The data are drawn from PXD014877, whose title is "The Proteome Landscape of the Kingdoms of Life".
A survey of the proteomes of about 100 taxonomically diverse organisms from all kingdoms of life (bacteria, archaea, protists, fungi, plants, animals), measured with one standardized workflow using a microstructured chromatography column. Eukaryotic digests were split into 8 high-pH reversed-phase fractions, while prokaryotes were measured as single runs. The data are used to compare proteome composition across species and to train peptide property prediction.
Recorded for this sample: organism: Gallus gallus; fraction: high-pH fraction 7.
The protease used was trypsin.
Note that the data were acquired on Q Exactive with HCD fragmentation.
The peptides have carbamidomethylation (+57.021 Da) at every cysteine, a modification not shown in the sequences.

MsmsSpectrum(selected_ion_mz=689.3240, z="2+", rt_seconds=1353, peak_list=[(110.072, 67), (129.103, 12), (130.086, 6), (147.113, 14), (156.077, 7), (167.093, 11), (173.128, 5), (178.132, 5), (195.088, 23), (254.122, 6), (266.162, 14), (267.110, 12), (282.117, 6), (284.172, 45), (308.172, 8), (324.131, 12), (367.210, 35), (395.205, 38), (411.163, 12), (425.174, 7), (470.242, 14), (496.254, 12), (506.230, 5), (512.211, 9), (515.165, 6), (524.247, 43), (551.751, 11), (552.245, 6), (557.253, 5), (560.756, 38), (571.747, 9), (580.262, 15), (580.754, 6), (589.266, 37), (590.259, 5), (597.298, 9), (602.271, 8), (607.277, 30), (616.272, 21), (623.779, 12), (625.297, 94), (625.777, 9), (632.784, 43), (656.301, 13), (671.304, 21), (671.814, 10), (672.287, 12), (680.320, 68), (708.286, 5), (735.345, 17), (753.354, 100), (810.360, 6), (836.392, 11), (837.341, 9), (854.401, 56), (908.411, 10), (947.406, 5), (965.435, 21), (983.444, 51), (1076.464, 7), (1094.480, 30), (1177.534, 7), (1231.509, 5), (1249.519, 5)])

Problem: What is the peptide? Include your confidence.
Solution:
* LSGHETPGEGEHK (prob. 0.99)

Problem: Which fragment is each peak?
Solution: 753.354 y7 | 625.297 b6 | 680.320 precursor-H2O^2 | 110.072 imm H | 854.401 y8 | 983.444 y9 | 284.172 y2 | 632.784 y12^2 | 524.247 b5 | 560.756 y10^2 | 395.205 b4 | 589.266 y11^2 | 367.210 a4 | 1094.480 b11 | 195.088 int(GH) | 616.272 b12^2 | 965.435 b10 | 735.345 y7-H2O | 580.262 y11-H2O^2 | 470.242 y4 | 147.113 y1 | 266.162 y2-H2O | 656.301 y6 | 324.131 int(GHE) | 623.779 y12-H2O^2 | 411.163 int(SGHE) | 129.103 y1-H2O | 267.110 int(HE) | 496.254 a5 | 167.093 int(GH-CO) | 836.392 y8-H2O | 551.751 y10-H2O^2 | 908.411 b9 | 597.298 a6 | 1177.534 y11 | 1076.464 b11-H2O | 580.754 y11-NH3^2 | 130.086 y1-NH3 | 552.245 y10-NH3^2 | 173.128 a2